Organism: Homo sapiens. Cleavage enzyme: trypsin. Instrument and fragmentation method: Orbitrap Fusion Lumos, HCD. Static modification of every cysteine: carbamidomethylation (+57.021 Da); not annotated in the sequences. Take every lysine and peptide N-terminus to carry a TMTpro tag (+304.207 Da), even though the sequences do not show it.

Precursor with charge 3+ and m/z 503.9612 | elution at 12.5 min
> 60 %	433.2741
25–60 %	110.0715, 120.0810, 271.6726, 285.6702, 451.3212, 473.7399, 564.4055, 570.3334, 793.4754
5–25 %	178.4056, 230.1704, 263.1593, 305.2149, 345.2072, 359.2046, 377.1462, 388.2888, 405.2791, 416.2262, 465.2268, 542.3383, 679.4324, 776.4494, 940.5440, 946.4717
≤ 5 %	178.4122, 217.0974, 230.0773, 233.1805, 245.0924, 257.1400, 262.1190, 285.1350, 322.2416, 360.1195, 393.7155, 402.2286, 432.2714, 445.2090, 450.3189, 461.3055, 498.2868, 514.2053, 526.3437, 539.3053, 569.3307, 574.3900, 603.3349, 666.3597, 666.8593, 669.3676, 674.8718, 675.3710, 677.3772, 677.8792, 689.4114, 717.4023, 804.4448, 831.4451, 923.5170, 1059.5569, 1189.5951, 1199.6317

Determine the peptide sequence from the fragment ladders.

The neutral mass is 1508.862 Da for the 3+ precursor at m/z 503.9612.

y ladder (C-terminus first), start = water + proton (19.018):
y1 451.3212: +432.3034 = K(+304.21)
y2 564.4055: +113.0843 = L/I
y3 679.4324: +115.0269 = D
y4 793.4754: +114.0430 = N
y5 940.5440: +147.0686 = F
End of the y ladder to MH+: 569.33 = a gap that could be H + Q, after taking off the terminal +304.21

From the N-terminus, the b series, with one proton (1.007) as its origin:
b1 433.2741: +432.2668 = Q with the terminal +304.21
b2 570.3334: +137.0593 = H
b3 717.4023: +147.0689 = F
b4 831.4451: +114.0428 = N
b5 946.4717: +115.0266 = D
b6 1059.5569: +113.0852 = L/I
From the end of the b ladder to the whole peptide (MH+, less water): 432.30 = K(+304.21)

Peptide matched to the spectrum: QHFNDLK, computed mass 1508.860 Da. The steps do not tell L from I, so the letters chosen there are not shown by the ladders.

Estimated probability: 99%
What each peak is: 451.3212 y1+ +K, 564.4055 y2+ +L, 679.4324 y3+ +D, 793.4754 y4+ +N, 940.5440 y5+ +F, 539.3053 y6++ +H, 433.2741 b1+ +Q, 570.3334 b2+ +H, 285.6702 b2++, 717.4023 b3+ +F, 359.2046 b3++, 831.4451 b4+ +N, 416.2262 b4++, 946.4717 b5+ +D, 473.7399 b5++, 1059.5569 b6+ +L, 776.4494 y4-NH3+, 923.5170 y5-NH3+, 465.2268 b5-NH3++, 405.2791 a1+, 542.3383 a2+, 689.4114 a3+, 498.2868 p-NH3+++, 230.0773 int. ND, 257.1400 int. HF-CO, 262.1190 int. FN, 285.1350 int. HF, 377.1462 int. FND, 514.2053 int. HFND, 110.0715 imm H, 120.0810 imm F, 305.2149 intact tag